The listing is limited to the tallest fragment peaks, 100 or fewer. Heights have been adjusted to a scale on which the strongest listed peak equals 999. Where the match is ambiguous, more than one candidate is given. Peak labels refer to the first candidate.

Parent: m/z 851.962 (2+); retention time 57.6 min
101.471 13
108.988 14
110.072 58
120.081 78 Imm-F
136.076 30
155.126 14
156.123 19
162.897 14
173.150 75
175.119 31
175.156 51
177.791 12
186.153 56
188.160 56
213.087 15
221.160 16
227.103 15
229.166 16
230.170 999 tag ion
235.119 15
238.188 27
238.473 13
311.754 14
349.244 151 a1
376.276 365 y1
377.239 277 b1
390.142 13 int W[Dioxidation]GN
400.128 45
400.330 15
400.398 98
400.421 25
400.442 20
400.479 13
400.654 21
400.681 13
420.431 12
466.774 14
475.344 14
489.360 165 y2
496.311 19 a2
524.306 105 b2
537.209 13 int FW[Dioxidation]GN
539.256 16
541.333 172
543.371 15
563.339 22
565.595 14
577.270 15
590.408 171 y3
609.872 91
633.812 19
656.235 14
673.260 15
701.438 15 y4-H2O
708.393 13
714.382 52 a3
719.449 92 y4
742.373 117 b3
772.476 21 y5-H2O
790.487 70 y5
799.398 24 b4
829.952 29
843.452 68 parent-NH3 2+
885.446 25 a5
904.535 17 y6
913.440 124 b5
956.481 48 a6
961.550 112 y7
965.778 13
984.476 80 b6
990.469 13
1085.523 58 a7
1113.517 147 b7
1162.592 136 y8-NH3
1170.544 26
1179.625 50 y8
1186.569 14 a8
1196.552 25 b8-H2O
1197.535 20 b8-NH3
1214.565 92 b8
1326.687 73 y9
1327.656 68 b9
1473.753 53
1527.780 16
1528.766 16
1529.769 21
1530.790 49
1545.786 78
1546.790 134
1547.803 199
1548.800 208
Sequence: [TMT6plex]-FFW[Dioxidation]GNAETLK[TMT6plex] (strong, 90%)
Modified residues: a TMT 6/10/11-plex tag on the N-terminus, dioxidation on W3 and a TMT 6/10/11-plex tag on K10
Calculated mass: 1701.9132 Da
Backbone bonds with an ion: 9 of 9
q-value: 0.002
Protein match: Nardilysin (Nrdc, P47245)
Residues: 354-363
Neutral mass: 1701.909 Da
Order taken from the database: none

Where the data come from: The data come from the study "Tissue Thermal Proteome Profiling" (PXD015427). Sampled organism(s): Rattus norvegicus. Digestion enzyme: trypsin. The mass spectrometer used was Q Exactive, with HCD as the fragmentation method.